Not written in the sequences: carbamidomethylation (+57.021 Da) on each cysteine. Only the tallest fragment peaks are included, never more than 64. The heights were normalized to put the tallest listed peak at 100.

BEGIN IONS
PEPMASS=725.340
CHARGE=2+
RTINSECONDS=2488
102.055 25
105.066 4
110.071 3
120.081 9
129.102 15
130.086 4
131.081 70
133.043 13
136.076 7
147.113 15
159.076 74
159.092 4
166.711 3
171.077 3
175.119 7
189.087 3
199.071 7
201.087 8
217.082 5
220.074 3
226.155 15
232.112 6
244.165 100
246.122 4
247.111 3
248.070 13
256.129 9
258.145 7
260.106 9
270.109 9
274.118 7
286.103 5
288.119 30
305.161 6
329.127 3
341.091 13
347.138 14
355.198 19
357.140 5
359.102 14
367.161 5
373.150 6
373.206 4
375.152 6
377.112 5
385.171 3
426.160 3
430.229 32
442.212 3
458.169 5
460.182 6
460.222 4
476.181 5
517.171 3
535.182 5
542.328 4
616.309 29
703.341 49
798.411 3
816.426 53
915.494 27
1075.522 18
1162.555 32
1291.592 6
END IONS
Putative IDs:
- SAESCVLSWGEPK (99%)
Mods: only the fixed ones; Elemental formula: C62H96N16O22S; Calculated monoisotopic mass: 1448.6606 Da; Bond coverage: 11 of 12
Annotated peaks: [(147.113, "y1"), (244.165, "y2"), (373.206, "y3"), (430.229, "y4"), (616.309, "y5"), (703.341, "y6"), (816.426, "y7"), (915.494, "y8"), (1075.522, "y9"), (1162.555, "y10"), (1291.592, "y11"), (159.076, "b2"), (288.119, "b3"), (375.152, "b4"), (535.182, "b5"), (129.102, "y1-H2O"), (130.086, "y1-NH3"), (226.155, "y2-H2O"), (355.198, "y3-H2O"), (798.411, "y7-H2O"), (270.109, "b3-H2O"), (357.140, "b4-H2O"), (517.171, "b5-H2O"), (131.081, "a2"), (189.087, "ES-CO internal"), (199.071, "ES-H2O internal"), (201.087, "AE internal"), (217.082, "ES internal"), (220.074, "SC-CO internal"), (232.112, "CV-CO internal"), (246.122, "SW-CO internal"), (248.070, "SC internal"), (260.106, "CV internal"), (274.118, "SW internal"), (329.127, "SCV-H2O internal"), (347.138, "SCV internal"), (359.102, "ESC-H2O internal"), (373.150, "WGE internal"), (377.112, "ESC internal"), (460.182, "SWGE internal"), (460.222, "SCVL internal"), (476.181, "ESCV internal"), (102.055, "Imm-E"), (133.043, "Imm-C(cam)"), (159.092, "Imm-W")]

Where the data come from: Organism of origin: Homo sapiens. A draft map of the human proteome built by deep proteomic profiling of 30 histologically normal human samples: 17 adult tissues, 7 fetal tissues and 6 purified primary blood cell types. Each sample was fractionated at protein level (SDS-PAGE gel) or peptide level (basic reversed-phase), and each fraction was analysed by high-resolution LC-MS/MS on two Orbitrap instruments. The sample: clinical group: histologically normal; time: adult; material: heart; extract: basic reversed-phase peptide fractionation; method: basic reversed-phase fractionation, LTQ Orbitrap Velos; fraction: 02. The method of fragmentation was HCD.